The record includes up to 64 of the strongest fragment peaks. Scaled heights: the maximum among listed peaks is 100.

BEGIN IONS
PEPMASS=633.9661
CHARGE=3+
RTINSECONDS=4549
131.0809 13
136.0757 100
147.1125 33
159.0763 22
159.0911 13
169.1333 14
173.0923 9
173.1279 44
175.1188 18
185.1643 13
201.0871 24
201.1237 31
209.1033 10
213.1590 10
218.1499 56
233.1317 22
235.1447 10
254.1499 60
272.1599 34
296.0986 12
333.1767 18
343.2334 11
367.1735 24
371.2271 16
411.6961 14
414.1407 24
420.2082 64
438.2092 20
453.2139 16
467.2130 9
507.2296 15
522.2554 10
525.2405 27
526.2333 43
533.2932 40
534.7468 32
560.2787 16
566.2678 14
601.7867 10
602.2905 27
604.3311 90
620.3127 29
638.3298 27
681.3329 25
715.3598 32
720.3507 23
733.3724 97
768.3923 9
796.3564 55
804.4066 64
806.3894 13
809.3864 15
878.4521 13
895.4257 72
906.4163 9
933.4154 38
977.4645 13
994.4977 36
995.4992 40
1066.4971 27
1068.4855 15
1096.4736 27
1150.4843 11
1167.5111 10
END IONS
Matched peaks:
  147.11 y1 +K
  218.15 y2 +A
  333.18 y3 +D
  420.21 y4 +S
  533.29 y5 +L
  604.33 y6 +A
  733.37 y7 +E
  159.08 b2 +SA
  367.17 b4 +AH
  438.21 b5 +A
  525.24 b6 +S
  638.33 b7 +L
  1167.51 b11
  201.12 y2-NH3
  715.36 y7-H2O
  507.23 b6-H2O
  620.31 b7-H2O
  1150.48 b11-NH3
  131.08 a2
  173.09 internal-EA-CO
  201.09 internal-EA
  209.10 internal-AH
  136.08 imm. Y
Interpretation: SAAHASLNHYDEALSDAK
Certainty: high
PTMs: none; Molecular formula: C80H122N24O30; Cleavages seen: 12 of 17; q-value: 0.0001; Measured neutral mass: 1898.876 Da; Residues whose order the peaks leave open: S1-A2, A3-H4, N8-D11
Apparently also in the isolation window: GTIVVDNSSAFR/2 at m/z 633.33, with y1 175.12, b3 272.16, b4 371.23, y6 681.33, y7 796.36, y8 895.43, y9 994.50

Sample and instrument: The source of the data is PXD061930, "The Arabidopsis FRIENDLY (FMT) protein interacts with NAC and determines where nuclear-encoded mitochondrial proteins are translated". Source organism: Arabidopsis thaliana. Recorded for this sample: material: seedlings; time: 8 days growth, 6 h biotin labelling; medium: liquid medium; extract: streptavidin-purified biotinylated proteins, on-bead trypsin digest. Digestion enzyme: trypsin. Run on Q Exactive Plus.